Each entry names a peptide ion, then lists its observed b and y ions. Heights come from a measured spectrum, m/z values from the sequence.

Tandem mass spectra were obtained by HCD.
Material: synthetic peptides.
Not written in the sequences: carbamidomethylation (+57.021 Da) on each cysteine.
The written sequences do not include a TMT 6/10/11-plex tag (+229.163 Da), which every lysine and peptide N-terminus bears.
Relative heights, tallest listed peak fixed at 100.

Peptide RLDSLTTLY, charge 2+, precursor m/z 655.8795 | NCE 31
(182.081,16) "y1+",
(295.165,17) "y2+",
(351.211,6) "b4++",
(386.271,2) "b1+",
(396.213,1) "y3+",
(407.753,7) "b5++",
(458.277,28) "b6++",
(508.801,100) "b7++",
(565.343,55) "b8++",
(614.382,10) "b3+",
(701.414,2) "b4+",
(814.498,4) "b5+",
(915.546,6) "b6+",
(1016.594,16) "b7+",
(1129.678,5) "b8+"

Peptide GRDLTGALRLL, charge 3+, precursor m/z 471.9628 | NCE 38
(132.102,15) "y1+",
(222.150,21) "b2++",
(245.186,12) "y2+",
(279.664,100) "b3++",
(287.192,3) "b1+",
(336.206,6) "b4++",
(386.729,6) "b5++",
(401.287,15) "y3+",
(415.240,18) "b6++",
(450.759,79) "b7++",
(507.301,36) "b8++",
(514.371,18) "y4+",
(564.348,9) "y10++",
(585.408,12) "y5+",
(642.430,55) "y6+",
(743.477,27) "y7+",
(856.561,12) "y8+",
(900.510,3) "b7+",
(971.588,3) "y9+"

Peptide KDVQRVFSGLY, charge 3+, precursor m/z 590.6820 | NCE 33
(182.081,83) "y1+",
(294.218,8) "b1++",
(295.165,16) "y2+",
(351.731,100) "b2++",
(401.265,10) "b3++",
(465.295,7) "b4++",
(543.345,7) "b5++",
(592.879,5) "b6++",
(666.414,8) "b7++",
(702.455,9) "b2+",
(709.930,10) "b8++",
(738.440,95) "b9++",
(794.982,75) "b10++",
(969.515,6) "y8+",
(1068.584,25) "y9+",
(1183.611,4) "y10+"

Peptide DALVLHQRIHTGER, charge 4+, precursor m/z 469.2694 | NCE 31
(175.119,10) "y1+",
(300.148,2) "y5++",
(345.197,4) "b1+",
(361.183,5) "y3+",
(378.536,29) "y9+++",
(388.235,6) "b8+++",
(416.234,39) "b2+",
(434.741,5) "y7++",
(439.768,2) "b6++",
(449.253,4) "y11+++",
(462.231,10) "y4+",
(471.616,4) "b10+++",
(498.770,46) "y8++",
(510.627,2) "y13+++",
(524.305,1) "b12+++",
(529.318,70) "b3+",
(567.300,100) "y9++",
(581.848,3) "b8++",
(599.290,4) "y5+",
(623.842,59) "y10++",
(628.387,59) "b4+",
(638.390,2) "b9++",
(673.376,14) "y11++",
(706.920,2) "b10++",
(712.374,3) "y6+",
(729.918,1) "y12++",
(741.471,19) "b5+",
(765.437,1) "y13++"

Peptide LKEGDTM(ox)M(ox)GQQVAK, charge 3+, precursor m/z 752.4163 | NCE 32
(343.254,7) "b1+",
(350.760,5) "b2++",
(376.276,50) "y1+",
(415.281,15) "b3++",
(443.792,3) "b4++",
(447.313,100) "y2+",
(501.305,99) "b5++",
(503.781,3) "y7++",
(546.381,63) "y3+",
(551.829,13) "b6++",
(625.347,20) "b7++",
(674.440,48) "y4+",
(698.864,8) "b8++",
(700.512,2) "b2+",
(791.404,27) "b10++",
(802.498,9) "y5+",
(829.555,5) "b3+",
(855.434,14) "b11++",
(859.520,27) "y6+",
(904.968,8) "b12++",
(940.487,5) "b13++",
(1001.603,14) "b5+",
(1006.555,6) "y7+",
(1102.651,6) "b6+",
(1249.686,4) "b7+",
(1254.638,3) "y9+"

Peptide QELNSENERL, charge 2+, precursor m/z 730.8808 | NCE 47
(132.102,4) "y1+",
(288.203,37) "y2+",
(358.229,67) "b1+",
(417.246,8) "y3+",
(487.271,100) "b2+",
(531.289,18) "y4+",
(600.355,42) "b3+",
(660.331,3) "y5+",
(714.398,41) "b4+",
(747.363,5) "y6+",
(801.430,18) "b5+",
(861.406,18) "y7+",
(930.473,9) "b6+",
(974.490,10) "y8+",
(1044.516,4) "b7+",
(1103.533,4) "y9+",
(1173.558,8) "b8+"

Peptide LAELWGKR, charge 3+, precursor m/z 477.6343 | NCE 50
(175.119,64) "y1+",
(295.203,3) "y3++",
(343.254,78) "b1+",
(414.291,80) "b2+",
(444.784,2) "y5++",
(543.334,100) "b3+",
(589.398,4) "y3+",
(656.418,13) "b4+",
(775.478,3) "y4+",
(888.562,3) "y5+",
(1017.604,2) "y6+",
(1088.641,3) "y7+"

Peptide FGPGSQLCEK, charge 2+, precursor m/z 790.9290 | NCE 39
(376.276,87) "y1+",
(377.239,100) "b1+",
(434.260,68) "b2+",
(505.318,31) "y2+",
(531.313,4) "b3+",
(574.303,5) "y8++",
(588.334,13) "b4+",
(602.813,6) "y9++",
(665.349,54) "y3+",
(675.366,19) "b5+",
(778.433,33) "y4+",
(803.425,34) "b6+",
(906.492,10) "y5+",
(916.509,14) "b7+",
(993.524,8) "y6+",
(1050.545,10) "y7+",
(1076.540,6) "b8+",
(1147.598,17) "y8+",
(1204.619,29) "y9+"

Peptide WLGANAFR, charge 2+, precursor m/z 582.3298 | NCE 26
(175.119,100) "y1+",
(416.250,41) "b1+",
(529.334,40) "b2+",
(586.355,19) "b3+",
(635.326,62) "y6+",
(657.392,19) "b4+",
(748.410,59) "y7+",
(771.435,45) "b5+",
(842.472,70) "b6+",
(989.541,62) "b7+"

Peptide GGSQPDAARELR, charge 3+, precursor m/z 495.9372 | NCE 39
(175.119,26) "y1+",
(287.192,2) "b1+",
(288.203,44) "y2+",
(322.696,2) "y5++",
(344.213,6) "b2+",
(358.214,100) "y6++",
(417.246,5) "y3+",
(431.245,18) "b3+",
(464.254,5) "y8++",
(535.283,8) "b9++",
(559.304,19) "b4+",
(599.804,9) "b10++",
(600.310,8) "y11++",
(656.346,4) "b11++",
(715.421,1) "y6+",
(771.383,12) "b6+"